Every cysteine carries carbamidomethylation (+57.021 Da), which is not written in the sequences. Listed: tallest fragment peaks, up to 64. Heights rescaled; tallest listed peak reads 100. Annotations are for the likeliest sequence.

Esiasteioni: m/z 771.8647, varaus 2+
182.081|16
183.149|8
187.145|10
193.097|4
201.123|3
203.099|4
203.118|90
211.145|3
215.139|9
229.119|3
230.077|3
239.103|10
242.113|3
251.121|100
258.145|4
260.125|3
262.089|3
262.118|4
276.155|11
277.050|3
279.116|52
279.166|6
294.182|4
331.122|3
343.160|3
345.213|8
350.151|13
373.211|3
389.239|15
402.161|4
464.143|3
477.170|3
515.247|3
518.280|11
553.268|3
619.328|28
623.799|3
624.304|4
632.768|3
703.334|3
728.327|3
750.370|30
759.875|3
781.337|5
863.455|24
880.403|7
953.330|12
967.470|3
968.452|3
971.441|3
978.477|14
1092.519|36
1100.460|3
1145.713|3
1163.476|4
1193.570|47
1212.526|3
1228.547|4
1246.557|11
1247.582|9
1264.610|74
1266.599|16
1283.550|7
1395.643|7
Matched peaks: 276.155 [y2+ +Q(deam)K], 389.239 [y3+ +L], 518.280 [y4+ +E], 619.328 [y5+ +T], 750.370 [y6+ +M], 863.455 [y7+ +L], 978.477 [y8+ +D], 1092.519 [y9+ +N], 1193.570 [y10+ +T], 1264.610 [y11+ +A], 1395.643 [y12+ +M], 279.116 [b2+ +FM], 350.151 [b3+ +A], 258.145 [y2-H2O+], 1247.582 [y11-NH3+], 623.799 [y11-H2O++], 251.121 [a2+], 201.123 [internal-DL-CO], 229.119 [internal-DL], 230.077 [internal-ND], 331.122 [internal-TND], 343.160 [internal-NDL], 402.161 [internal-ATND], 624.304 [y11-H2O++ M+1]
First choice: FMATNDLMTELQ(deam)K
Assignment confidence: 99%
PTMs: deamidation on Q12 | Molecular formula: C66H107N15O23S2 | Error: +2.8 ppm | Matched intensity: 63% | Source protein: Cullin-associated NEDD8-dissociated protein 1 (CAND1, Q86VP6) | Residues: 24-36 | Species: Homo sapiens | Observed mass: 1541.715 Da | Residues whose order the peaks leave open: Q12-K13

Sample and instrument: Taxon: Homo sapiens. Recorded for this sample: run type: fraction series; material: cell lysate tryptic digest; method: 2D SCX-RP UHPLC-MS/MS, long gradients; fraction: SCX 10 mM salt step. Digestion: trypsin. Precursors were fragmented using HCD.